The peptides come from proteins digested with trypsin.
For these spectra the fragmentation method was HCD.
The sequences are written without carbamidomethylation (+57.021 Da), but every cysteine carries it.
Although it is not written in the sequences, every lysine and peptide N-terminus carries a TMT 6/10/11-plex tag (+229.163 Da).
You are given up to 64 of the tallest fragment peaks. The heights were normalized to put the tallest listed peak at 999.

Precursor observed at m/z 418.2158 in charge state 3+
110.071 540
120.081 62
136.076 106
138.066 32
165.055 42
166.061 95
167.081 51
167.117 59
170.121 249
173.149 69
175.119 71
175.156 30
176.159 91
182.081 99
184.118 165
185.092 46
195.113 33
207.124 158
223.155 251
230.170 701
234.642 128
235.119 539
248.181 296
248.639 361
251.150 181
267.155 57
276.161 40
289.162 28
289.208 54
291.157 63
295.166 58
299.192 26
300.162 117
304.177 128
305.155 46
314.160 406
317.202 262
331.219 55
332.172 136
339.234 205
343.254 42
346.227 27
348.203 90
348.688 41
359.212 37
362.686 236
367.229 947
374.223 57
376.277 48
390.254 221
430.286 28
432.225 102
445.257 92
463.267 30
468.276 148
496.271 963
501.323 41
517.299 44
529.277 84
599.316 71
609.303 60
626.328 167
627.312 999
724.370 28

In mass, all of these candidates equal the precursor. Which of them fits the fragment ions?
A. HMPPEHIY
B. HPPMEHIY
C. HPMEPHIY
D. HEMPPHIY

D = HEMPPHIY. b and y ion matches: 5 for A, 5 for B, 8 for C and 13 for D.

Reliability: confident
Ions assigned: 627.312 b3, 496.271 b2, 367.229 b1, 230.170 intact tag, 110.071 immonium H, 235.119 PH internal, 314.160 b3++, 248.639 b2++, 223.155 HI-CO internal, 362.686 b4++, 339.234 a1, 251.150 HI internal, 626.328 y5, 184.118 b1++, 207.124 PH-CO internal, 468.276 a2, 332.172 PPH internal, 136.076 immonium Y, 432.225 y3, 182.081 y1, 445.257 PPHI internal, 348.203 PHI internal, 529.277 y4, 599.316 a3, 609.303 b3-H2O, 167.117 PP-CO internal, 295.166 y2, 305.155 b3-H2O++, 195.113 PP internal, 724.370 b4